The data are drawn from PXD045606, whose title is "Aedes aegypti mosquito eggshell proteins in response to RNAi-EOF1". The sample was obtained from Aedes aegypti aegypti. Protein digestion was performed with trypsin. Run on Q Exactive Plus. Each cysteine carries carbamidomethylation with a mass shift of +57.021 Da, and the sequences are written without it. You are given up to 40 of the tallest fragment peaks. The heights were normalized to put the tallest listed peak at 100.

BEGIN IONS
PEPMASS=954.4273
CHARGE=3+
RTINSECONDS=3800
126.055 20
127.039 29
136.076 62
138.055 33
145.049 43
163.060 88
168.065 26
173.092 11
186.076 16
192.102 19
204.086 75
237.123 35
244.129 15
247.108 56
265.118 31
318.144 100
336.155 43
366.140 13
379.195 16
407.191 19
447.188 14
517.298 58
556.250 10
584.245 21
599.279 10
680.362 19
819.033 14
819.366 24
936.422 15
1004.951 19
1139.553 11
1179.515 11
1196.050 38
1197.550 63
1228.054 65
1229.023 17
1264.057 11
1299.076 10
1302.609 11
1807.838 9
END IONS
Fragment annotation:
517.298	y_5
680.362	y_6
1139.553	y_10
1302.609	y_11
936.422	y_16^2
1004.951	y_17^2
1179.515	y_20^2
1228.054	y_21^2
1299.076	y_23^2
265.118	b_2
336.155	b_3
407.191	b_4
1807.838	y_16-CH4SO
1196.050	y_21-CH4SO^2
247.108	b_2-H2O
318.144	b_3-H2O
237.123	a_2
379.195	a_4
173.092	int(TA)
244.129	int(TAA)
447.188	int(PAYD)
584.245	int(PAYDH)
136.076	imm. Y
ID: YTAAPAYDHPTSHM[Oxidation]YTTQEYPTTAK
Conf.: 90%
Lower-ranked matches: -
Mods: oxidation on M14; Molecular formula: C127H181N31O43S; Calculated mass: 2860.2650 Da; Bonds covered: 10 of 24; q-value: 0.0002; Precursor neutral mass: 2860.260 Da; Order taken from the database: Y1-T2, A6-D8, P10-M14, T16-E19, P21-K25